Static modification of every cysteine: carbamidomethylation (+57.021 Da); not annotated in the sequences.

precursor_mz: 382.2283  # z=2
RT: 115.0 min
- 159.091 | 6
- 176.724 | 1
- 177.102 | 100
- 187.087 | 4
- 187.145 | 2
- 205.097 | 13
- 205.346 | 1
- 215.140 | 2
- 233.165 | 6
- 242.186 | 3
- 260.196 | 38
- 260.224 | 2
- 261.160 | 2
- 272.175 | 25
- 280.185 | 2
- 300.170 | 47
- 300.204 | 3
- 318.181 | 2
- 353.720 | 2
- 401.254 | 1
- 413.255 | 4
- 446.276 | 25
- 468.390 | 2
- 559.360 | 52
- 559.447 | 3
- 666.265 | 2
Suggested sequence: GFIKGNK
Certainty: leaning
Observed mass: 762.442 Da
Fragment annotation:
m/z 177.102: a2
m/z 559.360: y5
m/z 300.170: b3-H2O
m/z 446.276: b4
m/z 205.097: b2
m/z 187.087: b2-H2O
m/z 413.255: internal IKGN
m/z 242.186: internal IK
m/z 353.720: y6++
m/z 261.160: y2
m/z 280.185: y5++
m/z 318.181: b3

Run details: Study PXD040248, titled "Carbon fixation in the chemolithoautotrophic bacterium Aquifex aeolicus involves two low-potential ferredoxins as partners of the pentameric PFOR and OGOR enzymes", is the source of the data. The sample is from Aquifex aeolicus. Recorded for this sample: strain: VF5; material: cells; medium: SME mineral medium with thiosulfate under H2/CO2; time: late exponential phase; extract: total protein extract (5% SDS), S-Trap digestion. Cleaved with trypsin. The instrument in this experiment was Q Exactive; ions were fragmented by HCD.